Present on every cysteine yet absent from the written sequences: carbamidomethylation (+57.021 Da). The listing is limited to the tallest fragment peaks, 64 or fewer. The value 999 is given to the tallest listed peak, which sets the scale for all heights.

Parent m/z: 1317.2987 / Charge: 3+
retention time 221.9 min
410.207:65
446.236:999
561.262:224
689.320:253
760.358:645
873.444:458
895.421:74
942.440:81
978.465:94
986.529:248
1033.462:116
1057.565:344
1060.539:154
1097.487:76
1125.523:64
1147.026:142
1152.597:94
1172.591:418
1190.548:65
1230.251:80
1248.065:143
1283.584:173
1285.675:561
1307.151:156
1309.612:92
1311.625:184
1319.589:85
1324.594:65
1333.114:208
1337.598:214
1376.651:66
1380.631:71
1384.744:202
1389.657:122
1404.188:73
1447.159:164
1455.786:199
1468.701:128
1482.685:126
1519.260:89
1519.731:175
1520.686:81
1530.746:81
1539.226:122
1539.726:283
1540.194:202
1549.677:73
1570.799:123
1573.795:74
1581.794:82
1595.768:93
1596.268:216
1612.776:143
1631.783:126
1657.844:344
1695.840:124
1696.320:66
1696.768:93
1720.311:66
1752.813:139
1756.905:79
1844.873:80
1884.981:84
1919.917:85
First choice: YVFTSESVTEGHPDKICDQVSDAVLDALLAQDPSSR, probability 99%
Mods: only the fixed ones; Monoisotopic mass: 3948.8687 Da; Share of listed intensity explained: 82%; Backbone bonds with an ion: 22 of 35; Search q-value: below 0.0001; Neutral mass: 3948.874 Da; Stretches of unproven order: Y1-F3, S5-T9, G11-H12, P13-D14, K15-D18, P33-S34, S35-R36
Annotation:
y4: 446.236
y7: 760.358
y12: 1285.675
y8: 873.444
y11: 1172.591
y10: 1057.565
y16: 1657.844
b28(2+) iso1: 1539.726
y6: 689.320
y9: 986.529
y5: 561.262
b29(2+) iso1: 1596.268
b12: 1337.598
b24(2+): 1333.114
y13: 1384.744
y14: 1455.786
precursor-NH3(3+): 1311.625
b23(2+): 1283.584
b26(2+): 1447.159
y24(2+): 1307.151
b22(2+): 1248.065
b20(2+): 1147.026
b32(2+): 1752.813
y27(2+): 1468.701
b27(2+): 1482.685
y15: 1570.799
b28(2+): 1539.226
b25(2+): 1389.657
b18(2+): 1033.462
b29(2+): 1595.768
a12: 1309.612
b12-H2O: 1319.589
y18: 1884.981
b34(2+): 1844.873
y17: 1756.905
b19(2+): 1097.487
b8-H2O: 895.421
y26(2+): 1404.188
b14: 1549.677
b25-H2O(2+): 1380.631
y32(2+): 1720.311
b21(2+): 1190.548
b24-NH3(2+): 1324.594
b3: 410.207
b10-H2O: 1125.523

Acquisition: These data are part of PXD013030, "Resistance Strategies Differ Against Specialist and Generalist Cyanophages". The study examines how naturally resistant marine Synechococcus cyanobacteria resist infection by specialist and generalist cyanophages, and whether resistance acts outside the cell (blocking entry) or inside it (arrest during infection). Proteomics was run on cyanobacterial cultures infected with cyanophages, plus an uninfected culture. Recorded for this sample: organism: Synechococcus; treatment: cyanophage infection. Digest: trypsin. Which instrument and fragmentation? Q Exactive and HCD.